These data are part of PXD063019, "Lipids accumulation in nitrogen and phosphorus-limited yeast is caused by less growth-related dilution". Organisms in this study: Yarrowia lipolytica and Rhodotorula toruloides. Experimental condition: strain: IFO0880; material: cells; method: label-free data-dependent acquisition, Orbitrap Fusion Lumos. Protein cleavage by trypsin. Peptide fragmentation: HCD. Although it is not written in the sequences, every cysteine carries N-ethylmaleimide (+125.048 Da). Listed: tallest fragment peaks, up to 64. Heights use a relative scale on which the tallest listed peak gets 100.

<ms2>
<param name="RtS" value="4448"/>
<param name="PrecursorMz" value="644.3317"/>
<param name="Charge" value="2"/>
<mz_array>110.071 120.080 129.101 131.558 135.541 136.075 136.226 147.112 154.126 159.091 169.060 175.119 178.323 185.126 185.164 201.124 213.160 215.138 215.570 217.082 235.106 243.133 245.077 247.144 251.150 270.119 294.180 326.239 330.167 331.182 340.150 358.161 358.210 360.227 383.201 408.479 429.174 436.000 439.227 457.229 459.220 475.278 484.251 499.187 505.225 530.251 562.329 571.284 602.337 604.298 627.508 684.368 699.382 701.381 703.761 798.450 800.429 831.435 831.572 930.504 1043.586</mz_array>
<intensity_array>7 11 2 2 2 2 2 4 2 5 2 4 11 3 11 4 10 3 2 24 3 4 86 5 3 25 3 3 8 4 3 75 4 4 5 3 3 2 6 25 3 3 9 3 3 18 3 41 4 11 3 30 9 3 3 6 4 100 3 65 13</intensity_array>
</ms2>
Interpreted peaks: immonium H = 110.071; immonium F = 120.080; int(IV-CO) = 185.164; int(IS) = 201.124; int(IV) = 213.160; int(TL) = 215.138; a2 = 217.082; int(EI) = 243.133; b2 = 245.077; int(VF) = 247.144; int(LH) = 251.150; y3 = 270.119; a3 = 330.167; b3-H2O = 340.150; b3 = 358.161; int(IVF) = 360.227; y4 = 383.201; int(STLH) = 439.227; b4 = 457.229; y5 = 484.251; y6 = 571.284; b5 = 604.298; y7 = 684.368; y8 = 831.435; y9 = 930.504; y10 = 1043.586
Assignment: DEIVFISTLHGG (0.99)
Modified residues: none
Molecular formula: C58H90N14O19
Calculated monoisotopic mass: 1286.6507 Da
Neutral mass: 1286.649 Da